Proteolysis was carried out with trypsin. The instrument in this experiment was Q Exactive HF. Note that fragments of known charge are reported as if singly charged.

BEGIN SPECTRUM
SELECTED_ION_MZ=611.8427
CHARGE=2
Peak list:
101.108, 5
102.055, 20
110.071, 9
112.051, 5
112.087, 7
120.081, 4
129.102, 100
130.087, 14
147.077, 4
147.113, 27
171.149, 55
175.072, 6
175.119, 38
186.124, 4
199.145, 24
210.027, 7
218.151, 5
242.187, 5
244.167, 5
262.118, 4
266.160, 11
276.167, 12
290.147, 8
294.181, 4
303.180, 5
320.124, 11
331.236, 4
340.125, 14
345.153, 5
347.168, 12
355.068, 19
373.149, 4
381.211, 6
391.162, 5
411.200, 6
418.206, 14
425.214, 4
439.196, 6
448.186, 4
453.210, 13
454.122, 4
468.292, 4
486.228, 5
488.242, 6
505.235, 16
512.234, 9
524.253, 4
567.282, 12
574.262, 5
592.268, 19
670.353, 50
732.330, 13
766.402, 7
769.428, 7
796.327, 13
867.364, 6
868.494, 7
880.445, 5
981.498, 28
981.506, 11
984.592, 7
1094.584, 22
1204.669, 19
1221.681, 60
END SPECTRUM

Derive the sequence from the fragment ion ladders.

Charge 2+ and m/z 611.8427 put the neutral mass of the precursor at 1221.671 Da.

y-ion ladder, read starting at the C-terminus, from H2O plus a proton (19.018):
y1 147.113: +128.095 = K
y2 294.181: +147.068 = F
y3 381.211: +87.030 = S
y 567.282: +186.071 = a gap that fits W, or A + D, or E + G (order open)
y 766.402: +199.120 = a gap that fits A + K (order open)
y 880.445: +114.043 = N
y 981.498: +101.053 = T
y 1094.584: +113.086 = L/I
Going from the last y ion to the whole peptide (MH+): 128.09 = K

These singly charged ions give only part of the sequence: KLTN<199.120><186.071>SFK. L is written for L/I.

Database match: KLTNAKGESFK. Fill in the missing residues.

199.120 Da is AK, whose residues add up to 199.132.
186.071 Da is GE, whose residues add up to 186.064.
Its calculated mass is 1221.672 Da, and the precursor gives 1221.671.

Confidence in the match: high, 99%
Fragment matches: 101.108 a1; 102.055 imm(E); 120.081 imm(F); 129.102 y1-H2O; 130.087 y1-NH3; 147.113 y1; 242.187 b2; 294.181 y2; 381.211 y3; 567.282 y5; 766.402 y7; 880.445 y8; 981.498 y9; 1094.584 y10